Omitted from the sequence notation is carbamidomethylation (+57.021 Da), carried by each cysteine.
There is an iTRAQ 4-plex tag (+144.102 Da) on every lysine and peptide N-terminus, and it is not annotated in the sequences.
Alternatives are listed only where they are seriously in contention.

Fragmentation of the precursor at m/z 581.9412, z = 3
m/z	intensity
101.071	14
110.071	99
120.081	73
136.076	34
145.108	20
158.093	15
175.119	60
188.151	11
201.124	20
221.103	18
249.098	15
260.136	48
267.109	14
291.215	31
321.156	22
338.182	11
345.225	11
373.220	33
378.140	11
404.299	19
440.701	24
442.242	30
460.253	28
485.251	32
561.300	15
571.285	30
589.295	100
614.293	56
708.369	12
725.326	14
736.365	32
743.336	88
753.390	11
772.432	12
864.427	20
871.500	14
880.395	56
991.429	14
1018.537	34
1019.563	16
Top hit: DISEFQHEEFYR
Confidence: near certain, 99%
Calculated mass: 1742.8022 Da | Error: -0.2 ppm | Backbone bonds with an ion: 11 of 11 | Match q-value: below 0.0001 | Protein's organism: Mus musculus | Observed mass: 1742.802 Da | Order not fixed by the main ion series: none
Peak identities: 175.119 (y1); 338.182 (y2); 485.251 (y3); 614.293 (y4); 743.336 (y5); 880.395 (y6); 440.701 (y6^2+); 260.136 (b1); 373.220 (b2); 460.253 (b3); 589.295 (b4); 736.365 (b5); 864.427 (b6); 158.093 (y1-NH3); 321.156 (y2-NH3); 725.326 (y5-H2O); 991.429 (y7-NH3); 442.242 (b3-H2O); 571.285 (b4-H2O); 345.225 (a2); 561.300 (a4); 708.369 (a5); 201.124 (internal-IS); 249.098 (internal-HE-H2O); 267.109 (internal-HE); 101.071 (Q immonium); 110.071 (H immonium); 120.081 (F immonium); 136.076 (Y immonium); 145.108 (whole tag)

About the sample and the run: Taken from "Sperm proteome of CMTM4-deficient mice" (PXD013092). The specimen is from Mus musculus. Recorded for this sample: material: sperm; itraq mix: Cmtm4 knockout and wild type. enzyme=trypsin. The spectra were recorded on Q Exactive.